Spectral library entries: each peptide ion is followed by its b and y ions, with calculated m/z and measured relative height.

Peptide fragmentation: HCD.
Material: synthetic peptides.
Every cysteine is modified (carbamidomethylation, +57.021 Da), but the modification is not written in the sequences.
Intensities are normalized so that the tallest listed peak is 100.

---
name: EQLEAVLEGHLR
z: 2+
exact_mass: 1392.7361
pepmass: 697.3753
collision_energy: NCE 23
mz_values: [175.1190, 258.1085, 288.2030, 371.1925, 425.2619, 447.7614, 482.2834, 500.2351, 512.2827, 568.8248, 571.2722, 611.3260, 670.3406, 724.4100, 783.4247, 823.4785, 894.5156, 912.4673, 1023.5582]
intensity_values: [100, 37, 5, 13, 7, 6, 29, 8, 6, 24, 14, 33, 21, 83, 4, 52, 49, 3, 45]
ion: ["y1", "b2", "y2", "b3", "y3", "y8++", "y4", "b4", "y9++", "y10++", "b5", "y5", "b6", "y6", "b7", "y7", "y8", "b8", "y9"]

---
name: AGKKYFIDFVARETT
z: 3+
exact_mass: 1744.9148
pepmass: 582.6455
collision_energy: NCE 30
mz_values: [120.0655, 129.0659, 221.1132, 257.1608, 338.6848, 348.1974, 350.1558, 385.2558, 404.7394, 412.2191, 462.2529, 506.2569, 535.7871, 548.3191, 577.2940, 585.3213, 620.8398, 676.3624, 695.3875, 698.8904, 745.3879, 763.4117, 808.4716, 813.9355, 823.4308, 837.9461, 923.4985, 938.4578, 1051.5419, 1070.5669, 1198.6102]
intensity_values: [10, 3, 2, 3, 6, 5, 1, 4, 12, 3, 30, 10, 17, 6, 100, 4, 1, 58, 18, 2, 3, 4, 12, 5, 36, 1, 10, 43, 3, 7, 1]
ion: ["y1", "b2", "y2", "b3", "y6++", "b6++", "y3", "b4", "b7++", "y7++", "b8++", "y4", "b9++", "b5", "y5", "b10++", "b11++", "y6", "b6", "b12++", "y12++", "b13++", "b7", "b14++", "y7", "y14++", "b8", "y8", "y9", "b9", "y10"]

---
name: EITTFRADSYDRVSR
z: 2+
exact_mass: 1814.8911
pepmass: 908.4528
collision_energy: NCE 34
mz_values: [175.1190, 243.1339, 262.1510, 361.2194, 441.7250, 517.3205, 728.3468, 748.3988, 777.8810, 819.4359, 821.3970, 843.9315, 882.4428, 934.4629, 1299.5852]
intensity_values: [19, 10, 5, 36, 5, 52, 16, 15, 8, 6, 100, 10, 43, 73, 59]
ion: ["y1", "b2", "y2", "y3", "y7++", "y4", "b12++", "b6", "b13++", "b7", "b14++", "y14++", "y7", "b8", "b11"]

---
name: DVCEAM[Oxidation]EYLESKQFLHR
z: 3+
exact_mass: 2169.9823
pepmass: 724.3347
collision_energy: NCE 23
mz_values: [175.1190, 215.1026, 312.1779, 375.1333, 425.2619, 458.2616, 504.1759, 522.7829, 572.3303, 575.2130, 579.3250, 660.8566, 700.3889, 798.8956, 834.4141, 898.9354, 978.9507, 1014.3543, 1157.6426]
intensity_values: [3, 29, 2, 21, 2, 4, 7, 3, 2, 4, 4, 3, 3, 20, 47, 52, 100, 1, 1]
ion: ["y1", "b2", "y2", "b3", "y3", "y7++", "b4", "y8++", "y4", "b5", "y9++", "y10++", "y5", "y12++", "y13++", "y14++", "y15++", "b8", "y9"]

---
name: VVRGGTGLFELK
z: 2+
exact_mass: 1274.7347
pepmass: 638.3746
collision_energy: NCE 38
mz_values: [147.1128, 199.1441, 260.1969, 314.1823, 355.2452, 370.7243, 389.2395, 412.2667, 469.2881, 536.3079, 570.3358, 627.3573, 706.4134, 740.4413, 887.5098, 921.5040, 1016.5524, 1077.6051, 1129.6365]
intensity_values: [58, 4, 40, 1, 9, 2, 4, 1, 1, 4, 2, 42, 2, 100, 45, 3, 90, 1, 5]
ion: ["y1", "b2", "y2", "b7++", "b3", "b8++", "y3", "b4", "b5", "y4", "b6", "b7", "y6", "b8", "b9", "y9", "b10", "y10", "b11"]

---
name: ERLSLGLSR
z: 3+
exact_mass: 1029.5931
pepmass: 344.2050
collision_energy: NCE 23
mz_values: [175.1190, 188.1212, 216.6319, 243.6372, 262.1510, 273.1739, 286.1510, 300.1792, 328.6899, 375.2350, 399.2350, 432.2565, 486.2671, 545.3406, 599.3511, 632.3726, 656.3726]
intensity_values: [4, 4, 5, 2, 40, 3, 3, 1, 1, 19, 4, 100, 58, 5, 13, 1, 17]
ion: ["y1", "y3++", "y4++", "b4++", "y2", "y5++", "b2", "b5++", "b6++", "y3", "b3", "y4", "b4", "y5", "b5", "y6", "b6"]

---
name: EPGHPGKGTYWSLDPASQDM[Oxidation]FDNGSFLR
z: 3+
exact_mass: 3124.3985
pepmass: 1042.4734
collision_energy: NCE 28
mz_values: [175.1190, 284.1241, 288.2030, 421.1830, 435.2714, 522.3035, 579.3250, 673.2957, 693.3679, 716.8117, 763.3572, 800.8566, 808.3948, 858.3701, 955.4632, 1024.4846, 1102.4987, 1210.5640, 1217.5255, 1297.5961, 1345.5841, 1353.1187, 1410.6801, 1432.6162, 1503.6533, 1525.7070, 1600.7061, 1715.7330]
intensity_values: [41, 10, 14, 30, 15, 6, 32, 9, 73, 10, 25, 100, 62, 7, 57, 21, 39, 17, 55, 13, 23, 10, 7, 42, 12, 36, 53, 13]
ion: ["y1", "b3", "y2", "b4", "y3", "y4", "y5", "y11++", "y6", "y12++", "b14++", "y14++", "y7", "y15++", "y8", "b10", "y9", "b11", "y10", "b12", "y11", "y24++", "b13", "y12", "y13", "b14", "y14", "y15"]

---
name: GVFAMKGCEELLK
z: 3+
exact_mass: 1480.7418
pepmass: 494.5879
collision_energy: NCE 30
mz_values: [147.1128, 157.0972, 260.1969, 304.1656, 373.2809, 488.7602, 502.3235, 554.2805, 589.7990, 631.3661, 663.3333, 668.3254, 791.3968, 848.4182, 976.5132, 1107.5537, 1178.5908]
intensity_values: [18, 20, 9, 4, 5, 30, 4, 42, 59, 2, 100, 1, 4, 47, 16, 6, 1]
ion: ["y1", "b2", "y2", "b3", "y3", "y8++", "y4", "y9++", "y10++", "y5", "y11++", "b12++", "y6", "y7", "y8", "y9", "y10"]

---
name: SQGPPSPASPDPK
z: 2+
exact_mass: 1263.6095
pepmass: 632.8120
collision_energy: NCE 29
mz_values: [147.1128, 216.0979, 244.1656, 273.1194, 356.1872, 448.2296, 456.2453, 496.7560, 525.2667, 543.2773, 614.3144, 711.3672, 798.3992, 895.4520, 992.5048, 1021.4585, 1049.5262]
intensity_values: [10, 21, 100, 10, 9, 3, 10, 31, 21, 10, 8, 43, 10, 39, 9, 7, 30]
ion: ["y1", "b2", "y2", "b3", "y7++", "y9++", "y4", "y10++", "y11++", "y5", "y6", "y7", "y8", "y9", "y10", "b11", "y11"]

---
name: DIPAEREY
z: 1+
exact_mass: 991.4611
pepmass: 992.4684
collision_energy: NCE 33
mz_values: [182.0812, 229.1183, 311.1237, 326.1711, 397.2082, 467.2249, 526.2507, 596.2675, 667.3046, 682.3519, 764.3574, 811.3945, 877.4414]
intensity_values: [1, 2, 1, 3, 1, 16, 1, 2, 1, 7, 21, 5, 100]
ion: ["y1", "b2", "y2", "b3", "b4", "y3", "b5", "y4", "y5", "b6", "y6", "b7", "y7"]

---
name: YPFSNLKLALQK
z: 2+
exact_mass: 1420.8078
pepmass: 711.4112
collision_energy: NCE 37
mz_values: [147.1128, 261.1234, 275.1714, 388.2554, 408.1918, 459.2926, 464.3029, 495.2238, 507.8189, 572.3766, 581.3531, 609.2667, 629.8795, 700.4716, 722.3508, 813.5557, 850.4457, 927.5986, 963.5298, 1014.6306, 1034.5669, 1147.6510, 1161.6990]
intensity_values: [83, 100, 50, 41, 16, 71, 4, 14, 25, 76, 29, 7, 74, 63, 25, 24, 15, 33, 6, 95, 19, 5, 64]
ion: ["y1", "b2", "y2", "y3", "b3", "y4", "y8++", "b4", "y9++", "y5", "y10++", "b5", "y11++", "y6", "b6", "y7", "b7", "y8", "b8", "y9", "b9", "b10", "y10"]

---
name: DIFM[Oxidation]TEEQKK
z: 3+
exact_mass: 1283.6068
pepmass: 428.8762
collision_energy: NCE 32
mz_values: [147.1128, 229.1183, 275.2078, 376.1867, 381.7032, 403.2664, 455.2209, 528.7551, 532.3090, 661.3515, 762.3992, 909.4346]
intensity_values: [32, 19, 21, 2, 11, 12, 25, 46, 21, 24, 100, 11]
ion: ["y1", "b2", "y2", "b3", "y6++", "y3", "y7++", "y8++", "y4", "y5", "y6", "y7"]

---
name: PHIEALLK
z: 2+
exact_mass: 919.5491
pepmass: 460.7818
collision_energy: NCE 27
mz_values: [147.1128, 235.1190, 260.1969, 348.2030, 373.2809, 412.2554, 444.3181, 477.2456, 548.2827, 573.3607, 661.3668, 686.4447, 774.4509, 823.5036]
intensity_values: [24, 56, 10, 4, 2, 100, 5, 3, 10, 13, 24, 56, 9, 15]
ion: ["y1", "b2", "y2", "b3", "y3", "y7++", "y4", "b4", "b5", "y5", "b6", "y6", "b7", "y7"]

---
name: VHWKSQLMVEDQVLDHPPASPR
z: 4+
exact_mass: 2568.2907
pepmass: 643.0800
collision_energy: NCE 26
mz_values: [175.1190, 237.1346, 272.1717, 312.6768, 381.2063, 440.2454, 505.7657, 527.2936, 544.7960, 555.2999, 608.8253, 624.3464, 649.3245, 666.3387, 677.3347, 716.3687, 730.8600, 778.3951, 780.3943, 790.8981, 845.9145, 876.4323, 902.4565, 1010.0018, 1010.5240]
intensity_values: [16, 61, 8, 21, 14, 11, 26, 9, 12, 25, 16, 39, 10, 39, 10, 16, 98, 90, 100, 13, 35, 14, 10, 16, 27]
ion: ["y1", "b2", "y2", "y6++", "y7++", "b7++", "b8++", "y5", "y10++", "b9++", "y11++", "y6", "b16+++", "y12++", "b11++", "y19+++", "y13++", "y20+++", "y14++", "b13++", "y15++", "y8", "y16++", "y18++", "b8"]